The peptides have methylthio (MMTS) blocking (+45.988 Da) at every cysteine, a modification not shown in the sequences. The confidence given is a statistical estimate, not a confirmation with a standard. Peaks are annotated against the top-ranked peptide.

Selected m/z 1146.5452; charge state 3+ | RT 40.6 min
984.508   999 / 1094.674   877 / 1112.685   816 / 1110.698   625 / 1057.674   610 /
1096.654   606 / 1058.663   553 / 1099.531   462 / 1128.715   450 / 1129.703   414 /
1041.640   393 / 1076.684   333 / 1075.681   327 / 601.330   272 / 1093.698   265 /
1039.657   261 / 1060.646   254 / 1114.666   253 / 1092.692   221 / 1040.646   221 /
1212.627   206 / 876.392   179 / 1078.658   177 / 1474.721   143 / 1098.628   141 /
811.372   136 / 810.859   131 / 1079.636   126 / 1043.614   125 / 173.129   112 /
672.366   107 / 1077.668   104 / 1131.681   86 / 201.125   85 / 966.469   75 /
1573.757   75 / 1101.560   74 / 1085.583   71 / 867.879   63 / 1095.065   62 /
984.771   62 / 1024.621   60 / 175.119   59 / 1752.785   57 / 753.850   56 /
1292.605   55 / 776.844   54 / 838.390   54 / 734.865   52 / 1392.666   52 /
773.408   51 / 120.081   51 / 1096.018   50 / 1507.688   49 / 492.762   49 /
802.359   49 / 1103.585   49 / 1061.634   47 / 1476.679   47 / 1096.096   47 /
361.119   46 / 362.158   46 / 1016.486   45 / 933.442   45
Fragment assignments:
mz,ion
120.08,F immonium
173.13,a2
175.12,y1
201.13,b2
361.12,int DNM
362.16,int IVC
492.76,y9^2+
601.33,y5
672.37,y6
753.85,b13^2+
773.41,y7
802.36,b14-17^2+
810.86,b14^2+
867.88,b15-17^2+
876.39,b15^2+
966.47,y17^2+
984.51,y9
1016.49,b9
1099.53,y10
1212.63,y11
1292.61,b11
1474.72,y13
1573.76,y14
Best candidate: TVEDNGMLRFEVDNMIVCLIDPNTAPLSER
ID confidence: 99%
Close rivals: none
Mods: only the fixed ones
Elemental formula: C145H237N39O49S4
Calculated monoisotopic mass: 3436.6135 Da
Mass error: +0.1 ppm
Cleavages seen: 15 of 29
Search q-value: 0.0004

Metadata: Cleavage enzyme: trypsin. The instrument in this experiment was Orbitrap Exploris 480; ions were fragmented by HCD.